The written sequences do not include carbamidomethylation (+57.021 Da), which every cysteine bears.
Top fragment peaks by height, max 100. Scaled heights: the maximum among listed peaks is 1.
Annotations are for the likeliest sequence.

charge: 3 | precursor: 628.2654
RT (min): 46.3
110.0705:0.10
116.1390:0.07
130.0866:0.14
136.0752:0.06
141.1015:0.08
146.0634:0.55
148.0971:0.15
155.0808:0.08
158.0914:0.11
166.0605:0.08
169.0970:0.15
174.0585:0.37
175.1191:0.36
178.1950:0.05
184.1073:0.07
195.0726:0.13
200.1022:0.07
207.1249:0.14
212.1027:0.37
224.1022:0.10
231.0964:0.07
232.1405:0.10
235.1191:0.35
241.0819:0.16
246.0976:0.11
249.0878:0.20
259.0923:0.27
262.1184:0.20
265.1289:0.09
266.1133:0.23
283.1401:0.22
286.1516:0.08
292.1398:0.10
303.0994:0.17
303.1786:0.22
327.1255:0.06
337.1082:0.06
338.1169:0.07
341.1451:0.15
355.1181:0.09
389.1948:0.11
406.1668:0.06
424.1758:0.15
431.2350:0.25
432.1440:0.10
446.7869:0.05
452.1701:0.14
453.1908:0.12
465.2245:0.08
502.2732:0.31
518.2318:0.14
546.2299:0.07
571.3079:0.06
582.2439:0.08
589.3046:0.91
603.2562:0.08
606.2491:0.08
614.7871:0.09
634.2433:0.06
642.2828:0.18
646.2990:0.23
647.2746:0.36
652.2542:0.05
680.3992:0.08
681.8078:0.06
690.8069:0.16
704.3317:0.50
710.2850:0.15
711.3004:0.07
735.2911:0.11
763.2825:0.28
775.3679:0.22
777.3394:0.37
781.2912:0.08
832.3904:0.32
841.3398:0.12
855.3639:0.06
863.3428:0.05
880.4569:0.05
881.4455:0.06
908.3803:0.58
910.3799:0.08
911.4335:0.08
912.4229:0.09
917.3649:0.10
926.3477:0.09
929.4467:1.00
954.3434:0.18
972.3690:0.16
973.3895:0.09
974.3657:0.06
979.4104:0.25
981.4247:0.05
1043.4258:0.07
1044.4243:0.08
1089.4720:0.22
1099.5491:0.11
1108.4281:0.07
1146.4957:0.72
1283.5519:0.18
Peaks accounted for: 175.1191: y1; 232.1405: y2; 303.1786: y3; 431.2350: y4; 502.2732: y5; 589.3046: y6; 704.3317: y7; 775.3679: y8; 832.3904: y9; 929.4467: y10; 465.2245: y10²⁺; 1089.4720: y11; 1146.4957: y12; 1283.5519: y13; 642.2828: y13²⁺; 690.8069: y14²⁺; 855.3639: y17²⁺; 174.0585: b1; 303.0994: b2; 432.1440: b3; 954.3434: b8; 1108.4281: b10; 158.0914: y1-NH3; 286.1516: y3-NH3; 911.4335: y10-H2O; 912.4229: y10-NH3; 681.8078: y14-H2O²⁺; 146.0634: a1; 926.3477: a8; 141.1015: int(AP-CO); 155.0808: int(PG); 169.0970: int(AP); 200.1022: int(AQ); 207.1249: int(PH-CO); 231.0964: int(EE-CO); 235.1191: int(PH); 241.0819: int(EE-H2O); 259.0923: int(EE); 292.1398: int(PHG); 341.1451: int(PGAD); 355.1181: int(HGC); 452.1701: int(PHGC); 606.2491: int(PHGCPG); 110.0705: H immonium
Peptide: [Acetyl]-MEEAPHGCPGADSAQAGR
ID confidence: firm
Close rivals: -
Modified residues: acetylation on the N-terminus
Elemental formula: C74H115N25O29S2
Calculated mass: 1881.7734 Da
Error: +0.5 ppm
Explained intensity: 58%
Backbone bonds with an ion: 17 of 17
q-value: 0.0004
Organism: Mus musculus
Order not fixed by the main ion series: none

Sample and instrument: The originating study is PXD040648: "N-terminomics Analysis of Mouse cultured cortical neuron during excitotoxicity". organism=Mus musculus. Recorded for this sample: strain: C57BL/6; material: primary cortical neurons (embryonic, 7 days in vitro); medium: neurobasal medium with B27; extract: N-terminal peptide enrichment (TAILS); fraction: fraction 1. The digest was prepared with trypsin. Setup: LTQ Orbitrap, HCD.